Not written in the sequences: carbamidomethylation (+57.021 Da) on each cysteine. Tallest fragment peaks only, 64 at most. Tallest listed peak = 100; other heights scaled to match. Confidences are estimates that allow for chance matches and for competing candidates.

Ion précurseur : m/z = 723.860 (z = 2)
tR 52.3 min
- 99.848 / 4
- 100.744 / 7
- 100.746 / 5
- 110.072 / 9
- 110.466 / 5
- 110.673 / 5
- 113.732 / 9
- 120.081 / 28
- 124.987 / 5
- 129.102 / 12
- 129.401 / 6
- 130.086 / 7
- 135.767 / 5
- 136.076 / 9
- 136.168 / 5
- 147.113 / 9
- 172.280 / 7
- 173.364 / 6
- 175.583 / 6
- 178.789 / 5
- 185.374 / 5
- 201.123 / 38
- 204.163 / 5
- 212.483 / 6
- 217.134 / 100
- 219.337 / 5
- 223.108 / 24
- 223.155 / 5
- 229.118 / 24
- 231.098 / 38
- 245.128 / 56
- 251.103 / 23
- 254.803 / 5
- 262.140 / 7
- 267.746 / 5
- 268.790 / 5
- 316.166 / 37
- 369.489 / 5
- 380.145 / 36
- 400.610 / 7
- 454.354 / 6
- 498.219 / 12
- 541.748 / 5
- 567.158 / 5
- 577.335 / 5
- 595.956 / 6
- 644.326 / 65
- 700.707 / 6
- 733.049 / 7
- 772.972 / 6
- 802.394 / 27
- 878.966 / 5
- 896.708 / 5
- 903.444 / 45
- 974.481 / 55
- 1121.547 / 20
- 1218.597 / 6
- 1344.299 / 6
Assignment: VEPFATGTPGEVDK (confidence 0.99)
PTMs: none | Elemental formula: C64H99N15O23 | Explained intensity: 44% | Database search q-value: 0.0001 | Order not shown by the fragments: V1-E2, G7-T8, P9-V12
Fragment matches: 120.081 F immonium, 129.102 y(1)-H2O, 130.086 y(1)-NH3, 147.113 y(1), 201.123 a(2), 229.118 b(2), 262.140 y(2), 316.166 int. PFA, 498.219 int. PGEVD, 644.326 y(6), 802.394 y(8), 903.444 y(9), 974.481 y(10), 1121.547 y(11), 1218.597 y(12)

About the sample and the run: Digestion was done with trypsin. Mass spectrometer: Q Exactive.